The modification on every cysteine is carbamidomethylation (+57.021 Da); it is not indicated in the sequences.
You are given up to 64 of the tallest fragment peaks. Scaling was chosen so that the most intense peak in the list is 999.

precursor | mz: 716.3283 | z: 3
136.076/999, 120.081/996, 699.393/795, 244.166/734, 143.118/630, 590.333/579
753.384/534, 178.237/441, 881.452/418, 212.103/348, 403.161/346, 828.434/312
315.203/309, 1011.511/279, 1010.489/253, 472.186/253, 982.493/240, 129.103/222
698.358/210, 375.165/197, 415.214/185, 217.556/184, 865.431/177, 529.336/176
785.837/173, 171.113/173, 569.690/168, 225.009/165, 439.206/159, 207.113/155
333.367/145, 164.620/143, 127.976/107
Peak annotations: {"244.17": "y2", "315.20": "y3", "590.33": "y5", "881.45": "y7", "1010.49": "y8", "171.11": "b2", "129.10": "y1-H2O", "143.12": "a2", "212.10": "int PN", "375.17": "int PNY", "120.08": "imm. F", "136.08": "imm. Y"}
Best candidate: GLNDEPNYSFEQYFQAPK
Assignment confidence: 0.90
Mods: none
Theoretical neutral mass: 2145.9643 Da
Intensity explained: 52%
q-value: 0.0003
Order taken from the database: G1-L2, N3-F10, Q12-Y13, F14-Q15, P17-K18

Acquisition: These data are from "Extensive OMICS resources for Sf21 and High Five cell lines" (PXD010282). Species in the dataset: Spodoptera frugiperda and Trichoplusia ni. Experimental condition: strain: High Five; material: cells; extract: tryptic peptides, high pH reversed-phase prefractionated; method: MaxQuant Andromeda peak list, HCD FTMS. Protein cleavage by trypsin. The software merged each recognised isotope cluster into one peak at charge 1.